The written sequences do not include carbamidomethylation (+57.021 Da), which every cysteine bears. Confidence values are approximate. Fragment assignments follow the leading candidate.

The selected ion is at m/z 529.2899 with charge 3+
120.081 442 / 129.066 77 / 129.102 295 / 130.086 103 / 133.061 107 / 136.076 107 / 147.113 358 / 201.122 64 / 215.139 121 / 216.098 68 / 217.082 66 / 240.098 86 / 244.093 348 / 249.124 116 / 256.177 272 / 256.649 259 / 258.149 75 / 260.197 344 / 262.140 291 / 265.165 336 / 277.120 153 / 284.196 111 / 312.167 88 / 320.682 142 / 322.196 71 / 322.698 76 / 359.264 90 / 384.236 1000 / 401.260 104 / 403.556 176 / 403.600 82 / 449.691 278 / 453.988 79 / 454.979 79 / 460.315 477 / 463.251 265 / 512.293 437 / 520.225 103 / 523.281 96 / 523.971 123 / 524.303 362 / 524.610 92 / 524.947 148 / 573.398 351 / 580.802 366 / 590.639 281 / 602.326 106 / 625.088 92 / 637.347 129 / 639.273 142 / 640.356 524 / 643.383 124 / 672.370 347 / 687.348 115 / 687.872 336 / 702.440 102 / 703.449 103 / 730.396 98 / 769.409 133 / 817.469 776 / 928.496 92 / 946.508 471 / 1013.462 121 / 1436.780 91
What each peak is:
y1 +K	147.11
y2 +L	260.20
y3 +V	359.26
y4 +T	460.32
y5 +I	573.40
y6 +E	702.44
y7 +D	817.47
y8 +E	946.51
b2 +RV	256.18
b3 +Q	384.24
b4 +Q	512.29
b4++	256.65
b5 +Q	640.36
b5++	320.68
b6 +E	769.41
b8 +DE	1013.46
y1-H2O	129.10
y1-NH3	130.09
y8-H2O	928.50
b2-NH3++	120.08
b5-NH3++	312.17
precursor-H2O+++	523.28
int. TV	201.12
int. IT	215.14
Likeliest peptide: RVQQQEDEITVLK
Confidence in the match: high
Molecular formula: C67H116N20O24 | Precursor error: +0.5 ppm | Protein: Echinoderm microtubule-associated protein-like 4 (EML4, Q9HC35) | Residues: 30-42 | Organism: Homo sapiens | Measured neutral mass: 1584.848 Da

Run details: The specimen is from Homo sapiens. The experiment used HCD for fragmentation.